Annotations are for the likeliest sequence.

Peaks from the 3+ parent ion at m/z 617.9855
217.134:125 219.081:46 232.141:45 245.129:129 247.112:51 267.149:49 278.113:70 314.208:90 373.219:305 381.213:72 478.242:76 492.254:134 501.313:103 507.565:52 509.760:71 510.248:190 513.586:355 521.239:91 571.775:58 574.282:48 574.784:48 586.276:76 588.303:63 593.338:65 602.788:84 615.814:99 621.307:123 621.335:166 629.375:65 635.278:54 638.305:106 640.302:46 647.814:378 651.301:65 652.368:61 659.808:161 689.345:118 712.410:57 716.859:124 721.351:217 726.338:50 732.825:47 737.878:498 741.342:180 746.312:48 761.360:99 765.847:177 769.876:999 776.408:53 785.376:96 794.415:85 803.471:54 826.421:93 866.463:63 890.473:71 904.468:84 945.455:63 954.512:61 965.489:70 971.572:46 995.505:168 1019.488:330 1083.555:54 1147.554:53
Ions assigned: 314.21 [b3]; 373.22 [y3]; 501.31 [y4]; 509.76 [y8++]; 513.59 [y12+++]; 521.24 [internal-PFFE]; 574.28 [y9++]; 574.78 [y9++ isotope]; 615.81 [y10-CH4SO++]; 629.38 [y5]; 647.81 [y10++]; 689.35 [y11-CH4SO++]; 712.41 [y6-CH4SO]; 721.35 [y11++]; 737.88 [y12-CH4SO++]; 761.36 [y12-NH3++]; 769.88 [y12++]; 776.41 [y6]; 794.42 [y13-CH4SO++]; 826.42 [y13++]; 904.47 [y7]; 954.51 [y8-CH4SO]; 1083.56 [y9-CH4SO]; 1147.55 [y9]
Putative peptide: SIIPFFENQM(+15.99)QKPTR
Probability: 99%
Alternative assignments: n/a
Modified residues: oxidation on M10 | Chemical formula: C83H130N22O24S | Explained intensity: 52% | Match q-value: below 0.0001 | Precursor neutral mass: 1850.935 Da | Order not shown by the fragments: S1-I2, P13-R15

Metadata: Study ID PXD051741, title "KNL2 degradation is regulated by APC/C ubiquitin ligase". Sampled organism(s): Arabidopsis thaliana. Digestion was done with trypsin. The data come from maXis.